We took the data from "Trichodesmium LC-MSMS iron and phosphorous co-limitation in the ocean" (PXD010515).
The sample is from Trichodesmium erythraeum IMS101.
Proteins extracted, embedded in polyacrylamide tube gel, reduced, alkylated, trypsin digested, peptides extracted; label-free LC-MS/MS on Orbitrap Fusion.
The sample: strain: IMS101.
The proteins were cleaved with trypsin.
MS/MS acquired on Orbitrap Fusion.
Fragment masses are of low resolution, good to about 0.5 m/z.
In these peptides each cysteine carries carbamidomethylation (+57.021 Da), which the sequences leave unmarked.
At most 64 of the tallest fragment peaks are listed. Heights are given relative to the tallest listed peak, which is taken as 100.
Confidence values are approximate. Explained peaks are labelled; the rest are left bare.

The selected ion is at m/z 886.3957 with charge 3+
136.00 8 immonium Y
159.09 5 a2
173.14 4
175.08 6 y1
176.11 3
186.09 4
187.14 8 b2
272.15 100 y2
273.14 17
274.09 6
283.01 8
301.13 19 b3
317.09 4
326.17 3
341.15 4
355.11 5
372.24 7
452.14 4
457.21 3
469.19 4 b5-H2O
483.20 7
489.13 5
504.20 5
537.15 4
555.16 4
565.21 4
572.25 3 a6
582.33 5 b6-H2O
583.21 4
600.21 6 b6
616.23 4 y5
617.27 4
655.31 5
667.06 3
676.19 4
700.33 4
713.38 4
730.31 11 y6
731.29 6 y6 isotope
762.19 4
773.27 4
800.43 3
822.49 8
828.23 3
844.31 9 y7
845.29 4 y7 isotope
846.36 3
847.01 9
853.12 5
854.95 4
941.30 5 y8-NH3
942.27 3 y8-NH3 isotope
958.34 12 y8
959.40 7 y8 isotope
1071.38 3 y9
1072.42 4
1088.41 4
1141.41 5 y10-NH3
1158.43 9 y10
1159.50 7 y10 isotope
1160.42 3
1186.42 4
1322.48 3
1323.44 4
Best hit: DANVSLFTGDTNTYSINNNNDDPR
Estimated probability: 90%
Next best: none
PTMs: none; Molecular formula: C109H165N33O45; Intensity explained: 57%; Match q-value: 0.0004; From protein: Peptidase-like (Tery_0783, Q117X1); Taxon: Trichodesmium erythraeum; Measured neutral mass: 2656.165 Da; Order not fixed by the main ion series: D1-A2, V4-L6, F7-Y14, N20-D22